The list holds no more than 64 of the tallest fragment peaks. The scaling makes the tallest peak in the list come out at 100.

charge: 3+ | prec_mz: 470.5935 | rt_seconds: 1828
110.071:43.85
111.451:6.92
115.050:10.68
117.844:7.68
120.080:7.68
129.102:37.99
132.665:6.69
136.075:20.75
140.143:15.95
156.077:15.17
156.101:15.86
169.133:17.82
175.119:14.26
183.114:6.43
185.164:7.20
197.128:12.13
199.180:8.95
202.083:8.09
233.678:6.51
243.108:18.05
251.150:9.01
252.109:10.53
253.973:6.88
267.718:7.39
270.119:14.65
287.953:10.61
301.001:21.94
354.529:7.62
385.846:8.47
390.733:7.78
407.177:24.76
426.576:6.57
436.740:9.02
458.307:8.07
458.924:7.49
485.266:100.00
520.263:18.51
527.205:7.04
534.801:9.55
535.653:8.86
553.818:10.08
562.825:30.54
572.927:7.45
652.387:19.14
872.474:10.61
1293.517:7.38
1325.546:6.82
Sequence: GGQVVPGYGHAVLR
Match confidence: 99%
Mods: none; Explained intensity: 39%; Cleavages seen: 8 of 13; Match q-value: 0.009; From protein: Citrate synthase (LOC113204726, A0A6J1S3K9); Protein positions: 340-353; Measured neutral mass: 1408.759 Da; Residues whose order the peaks leave open: G7-Y8, G9-H10, A11-L13
Matched peaks: 485.266 y9++, 110.071 Imm-H, 136.075 Imm-Y, 652.387 y6, 243.108 b3, 175.119 y1, 115.050 b2, 872.474 y8, 534.801 y10++, 436.740 y8++, 458.307 y4

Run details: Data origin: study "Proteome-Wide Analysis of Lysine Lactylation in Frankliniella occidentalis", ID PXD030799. The sample was taken from Frankliniella sp. BIOUG14947-G11. Sample conditions: material: whole insect; extract: anti-lactyllysine immunoaffinity enrichment. Digestion: trypsin. Precursors were fragmented using HCD; instrument: Q Exactive HF.